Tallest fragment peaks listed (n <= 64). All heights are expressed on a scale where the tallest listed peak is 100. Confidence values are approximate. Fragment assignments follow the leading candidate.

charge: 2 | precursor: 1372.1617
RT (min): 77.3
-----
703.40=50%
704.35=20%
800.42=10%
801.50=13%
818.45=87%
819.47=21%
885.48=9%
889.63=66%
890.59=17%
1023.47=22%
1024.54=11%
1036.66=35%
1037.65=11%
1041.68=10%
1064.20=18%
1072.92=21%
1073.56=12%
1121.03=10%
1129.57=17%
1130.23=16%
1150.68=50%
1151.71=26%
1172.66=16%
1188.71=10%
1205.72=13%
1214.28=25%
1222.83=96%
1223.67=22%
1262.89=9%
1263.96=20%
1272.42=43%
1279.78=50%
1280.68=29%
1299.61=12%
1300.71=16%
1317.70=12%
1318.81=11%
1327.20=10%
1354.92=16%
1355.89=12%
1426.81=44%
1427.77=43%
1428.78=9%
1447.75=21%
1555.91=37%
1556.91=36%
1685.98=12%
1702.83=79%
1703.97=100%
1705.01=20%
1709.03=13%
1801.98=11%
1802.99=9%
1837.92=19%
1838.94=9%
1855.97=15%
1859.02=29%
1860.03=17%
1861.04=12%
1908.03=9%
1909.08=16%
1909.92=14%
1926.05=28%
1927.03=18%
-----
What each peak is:
703.40  y_7
818.45  y_8 +N(+0.98)
889.63  y_9 +A
1036.66  y_10 +F
1150.68  y_11 +N
1279.78  y_12 +E
1426.81  y_13 +F
1555.91  y_14 +E
1702.83  y_15 +F
1801.98  y_16 +V
1859.02  y_17 +G
1129.57  y_21++
1222.83  y_22++ +W
1272.42  y_23++ +V
885.48  b_8
1041.68  b_10 +GV
1188.71  b_11 +F
1317.70  b_12 +E
1926.05  b_17
801.50  y_8-NH3
1300.71  b_12-NH3
1447.75  b_13-NH3
1837.92  b_16-NH3
1908.03  b_17-H2O
704.35  y_7 M+1
819.47  y_8 M+1
890.59  y_9 M+1
1037.65  y_10 M+1
1151.71  y_11 M+1
1280.68  y_12 M+1
1318.81  b_12 M+1
1427.77  y_13 M+1
1556.91  y_14 M+1
1703.97  y_15 M+1
1802.99  y_16 M+1
1838.94  b_16-NH3 M+1
1860.03  y_17 M+1
1927.03  b_17 M+1
Possible peptides:
  TVVWNGPMGVFEFENFAN(+0.98)GTLSVAR (prob. 0.90)
Modifications: deamidation on N18; Chemical formula: C125H183N31O37S; Monoisotopic mass: 2742.3112 Da; Error: -0.9 ppm; Intensity explained: 76%; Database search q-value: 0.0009; Residues the ladder does not order: T1-V2, N5-M8, G19-R25

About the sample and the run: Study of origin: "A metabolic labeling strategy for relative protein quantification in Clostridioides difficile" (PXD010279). The sample analysed here came from Clostridioides difficile 630. The study establishes 15N metabolic labeling for relative protein quantification in Clostridioides difficile 630Δerm. Cytosolic proteomes of cells grown in complex medium (BHI) and two minimal media (CDMM, CDCM), harvested in late exponential and early stationary phase in biological triplicates, were spiked with a 15N-labelled heavy standard and compared with label-free quantification (NSAF, LFQ). The sample: strain: 630Δerm; material: cells; extract: cytosolic protein fraction; medium: brain heart infusion (BHI) complex medium; time: late exponential phase; internal standard: 15N-labelled cells grown on 15N-CDCM. Proteolytic enzyme: trypsin. Measured on LTQ Orbitrap Velos (CID). Low-resolution MS/MS; allow 0.5 m/z on fragment masses.